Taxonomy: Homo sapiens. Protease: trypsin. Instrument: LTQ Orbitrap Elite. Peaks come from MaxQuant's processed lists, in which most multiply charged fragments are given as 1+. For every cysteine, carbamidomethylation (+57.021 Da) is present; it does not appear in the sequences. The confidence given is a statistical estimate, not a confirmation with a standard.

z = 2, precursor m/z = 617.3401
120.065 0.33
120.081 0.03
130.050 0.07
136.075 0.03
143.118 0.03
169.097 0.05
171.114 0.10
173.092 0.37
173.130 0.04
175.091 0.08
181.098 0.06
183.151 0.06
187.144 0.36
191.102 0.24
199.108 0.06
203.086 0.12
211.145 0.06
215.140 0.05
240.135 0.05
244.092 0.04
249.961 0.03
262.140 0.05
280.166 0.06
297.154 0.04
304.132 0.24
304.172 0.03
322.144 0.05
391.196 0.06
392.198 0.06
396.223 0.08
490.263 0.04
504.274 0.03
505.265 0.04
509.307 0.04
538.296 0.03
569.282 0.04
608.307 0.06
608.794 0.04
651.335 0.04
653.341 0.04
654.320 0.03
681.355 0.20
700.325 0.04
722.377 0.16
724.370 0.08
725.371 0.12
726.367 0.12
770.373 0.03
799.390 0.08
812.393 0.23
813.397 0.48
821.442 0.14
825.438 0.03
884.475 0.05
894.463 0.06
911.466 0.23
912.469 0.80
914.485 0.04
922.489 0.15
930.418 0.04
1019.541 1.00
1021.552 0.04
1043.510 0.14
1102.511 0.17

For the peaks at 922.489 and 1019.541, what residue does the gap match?
The interval measures 97.052 and matches proline (P), residue mass 97.053.

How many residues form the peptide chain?
11 residues long.

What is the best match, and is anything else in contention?
TLPTVAFLEDK, firm

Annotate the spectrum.
ion	m/z
y2	262.140
y4	504.274
y5	651.335
y6	722.377
y7	821.442
y8	922.489
y9	1019.541
b2	215.140
a2	187.144
Imm-F	120.081

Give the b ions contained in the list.
b2.

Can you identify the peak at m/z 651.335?
m/z 651.335, ion y5, the last 5 residues (FLEDK), charge 1+.

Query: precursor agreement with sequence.
The deviation from the calculated m/z of 617.3399 is +0.3 ppm.